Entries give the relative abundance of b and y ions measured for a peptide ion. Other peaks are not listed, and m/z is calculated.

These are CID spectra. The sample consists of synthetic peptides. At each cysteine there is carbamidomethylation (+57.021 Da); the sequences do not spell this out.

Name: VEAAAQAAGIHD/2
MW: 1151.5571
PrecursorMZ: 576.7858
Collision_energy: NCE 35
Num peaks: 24
229.118 222 b2
271.104 250 y2
300.155 166 b3
356.175 139 y7²⁺
371.193 153 b4
384.188 444 y3
391.693 83 y8²⁺
427.212 55 y9²⁺
441.209 583 y4
442.230 375 b5
462.730 264 y10²⁺
510.267 999 b11²⁺
512.246 513 y5
527.252 153 y11²⁺
570.288 222 b6
583.283 222 y6
641.325 166 b7
711.342 319 y7
712.362 541 b8
769.384 55 b9
782.379 375 y8
853.416 194 y9
882.468 264 b10
924.453 486 y10

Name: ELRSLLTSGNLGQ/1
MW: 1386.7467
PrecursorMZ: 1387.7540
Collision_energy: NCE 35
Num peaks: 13
486.267 30 b4
575.278 10 y6
676.326 30 y7
712.435 30 b6
789.410 10 y8
813.483 20 b7
900.515 30 b8
957.536 30 b9
1071.579 100 b10
1145.627 110 y11
1184.663 50 b11
1241.685 649 b12
1258.711 999 y12

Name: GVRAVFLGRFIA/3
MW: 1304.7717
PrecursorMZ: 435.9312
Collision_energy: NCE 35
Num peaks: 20
242.156 25 b5²⁺
282.169 12 y5²⁺
315.690 300 b6²⁺
338.711 450 y6²⁺
350.207 25 y3
372.232 687 b7²⁺
400.742 37 b8²⁺
412.245 250 y7²⁺
478.793 37 b9²⁺
483.304 137 b5
497.298 12 y9²⁺
506.309 25 y4
552.327 337 b10²⁺
563.330 999 y5
575.348 25 y10²⁺
608.869 937 b11²⁺
630.372 287 b6
676.414 200 y6
743.456 12 b7
823.482 25 y7

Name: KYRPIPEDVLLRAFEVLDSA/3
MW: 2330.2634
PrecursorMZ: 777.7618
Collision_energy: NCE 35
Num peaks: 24
292.114 20 y3
405.198 30 y4
500.267 20 b8²⁺
504.266 40 y5
549.801 30 b9²⁺
606.343 50 b10²⁺
617.346 10 y11²⁺
633.309 50 y6
658.404 30 b5
662.885 50 b11²⁺
724.393 80 y13²⁺
740.935 100 b12²⁺
755.456 70 b6
849.988 170 b14²⁺
851.415 10 y8
914.509 450 b15²⁺
964.044 999 b16²⁺
999.526 20 b8
1007.516 30 y9
1020.586 799 b17²⁺
1078.099 529 b18²⁺
1102.092 30 y19²⁺
1120.600 10 y10
1121.615 20 b19²⁺

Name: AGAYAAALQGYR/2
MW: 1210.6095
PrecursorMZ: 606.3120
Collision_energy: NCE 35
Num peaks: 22
175.119 40 y1
200.103 40 b3
338.182 270 y2
363.166 150 b4
389.714 20 y7²⁺
395.204 999 y3
434.203 380 b5
505.241 490 b6
506.764 260 y9²⁺
523.262 739 y4
542.283 70 y10²⁺
570.793 20 y11²⁺
576.278 470 b7
636.346 689 y5
689.362 599 b8
707.383 809 y6
778.421 929 y7
817.420 699 b9
849.458 559 y8
874.442 230 b10
1012.521 80 y9
1037.505 240 b11

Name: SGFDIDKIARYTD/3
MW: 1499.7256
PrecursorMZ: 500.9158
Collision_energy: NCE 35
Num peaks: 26
145.061 11 b2
235.092 22 y2
292.129 56 b3
313.151 22 y5²⁺
369.693 67 y6²⁺
382.185 22 b7²⁺
398.156 11 y3
407.156 67 b4
433.740 112 y7²⁺
438.727 34 b8²⁺
474.245 45 b9²⁺
491.254 135 y8²⁺
520.240 34 b5
547.796 191 y9²⁺
552.296 45 b10²⁺
554.257 90 y4
605.309 696 y10²⁺
625.294 337 y5
633.828 45 b11²⁺
635.267 56 b6
678.843 999 y11²⁺
684.351 337 b12²⁺
707.354 606 y12²⁺
738.378 56 y6
763.362 135 b7
876.446 22 b8

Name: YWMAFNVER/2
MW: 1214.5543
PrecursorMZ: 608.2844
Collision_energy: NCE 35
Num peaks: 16
304.162 60 y2
350.150 519 b2
403.230 80 y3
433.713 20 y7²⁺
481.190 150 b3
517.273 300 y4
526.753 60 y8²⁺
552.228 170 b4
664.341 390 y5
699.296 160 b5
735.378 460 y6
813.339 40 b6
866.419 999 y7
912.407 20 b7
1041.450 20 b8
1052.498 20 y8

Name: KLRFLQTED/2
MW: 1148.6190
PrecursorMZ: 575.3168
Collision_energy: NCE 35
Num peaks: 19
242.186 40 b2
263.087 30 y2
329.724 20 b5²⁺
364.135 90 y3
393.753 90 b6²⁺
398.287 90 b3
444.277 140 b7²⁺
492.194 110 y4
508.798 999 b8²⁺
511.269 50 y8²⁺
545.356 70 b4
605.278 10 y5
658.440 200 b5
752.346 50 y6
786.498 420 b6
887.546 100 b7
908.447 110 y7
1016.589 20 b8
1021.531 120 y8

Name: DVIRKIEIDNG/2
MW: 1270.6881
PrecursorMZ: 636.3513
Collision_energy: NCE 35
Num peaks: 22
190.082 20 y2
215.103 70 b2
305.109 50 y3
328.187 20 b3
363.237 10 b6²⁺
418.193 50 y4
427.758 50 b7²⁺
472.762 10 y8²⁺
484.288 220 b4
529.304 110 y9²⁺
541.814 999 b9²⁺
547.236 80 y5
578.838 310 y10²⁺
598.835 200 b10²⁺
612.383 110 b5
725.467 230 b6
788.415 40 y7
854.509 300 b7
944.516 30 y8
967.594 280 b8
1057.600 30 y9
1082.620 120 b9